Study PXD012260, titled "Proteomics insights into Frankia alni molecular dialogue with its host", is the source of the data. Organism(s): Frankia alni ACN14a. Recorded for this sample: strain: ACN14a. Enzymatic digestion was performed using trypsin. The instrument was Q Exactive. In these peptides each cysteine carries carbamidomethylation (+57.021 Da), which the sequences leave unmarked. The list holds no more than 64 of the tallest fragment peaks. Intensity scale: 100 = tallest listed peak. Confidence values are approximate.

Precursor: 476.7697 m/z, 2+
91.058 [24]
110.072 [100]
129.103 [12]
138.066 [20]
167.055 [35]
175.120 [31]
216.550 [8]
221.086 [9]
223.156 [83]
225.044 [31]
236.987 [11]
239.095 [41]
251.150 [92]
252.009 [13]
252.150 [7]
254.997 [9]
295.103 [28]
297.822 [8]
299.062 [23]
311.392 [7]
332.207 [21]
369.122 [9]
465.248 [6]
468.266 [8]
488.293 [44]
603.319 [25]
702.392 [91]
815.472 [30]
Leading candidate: HLVDAGGKR
Certainty: 99%
Modified residues: none
Calculated monoisotopic mass: 951.5250 Da
Precursor mass error: -0.2 ppm
Matched intensity: 64%
Cleavages seen: 5 of 8
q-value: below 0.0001
Taxon: Frankia alni
Observed mass: 951.525 Da
Annotated peaks:
91.058 [24] unknown
110.072 [100] H immonium
129.103 [12] unknown
138.066 [20] unknown
167.055 [35] unknown
175.120 [31] y(1)
216.550 [8] unknown
221.086 [9] unknown
223.156 [83] a(2)
225.044 [31] unknown
236.987 [11] unknown
239.095 [41] unknown
251.150 [92] b(2)
252.009 [13] unknown
252.150 [7] unknown
254.997 [9] unknown
295.103 [28] unknown
297.822 [8] unknown
299.062 [23] unknown
311.392 [7] unknown
332.207 [21] b(3)-H2O
369.122 [9] unknown
465.248 [6] b(4)
468.266 [8] p-NH3²⁺
488.293 [44] y(5)
603.319 [25] y(6)
702.392 [91] y(7)
815.472 [30] y(8)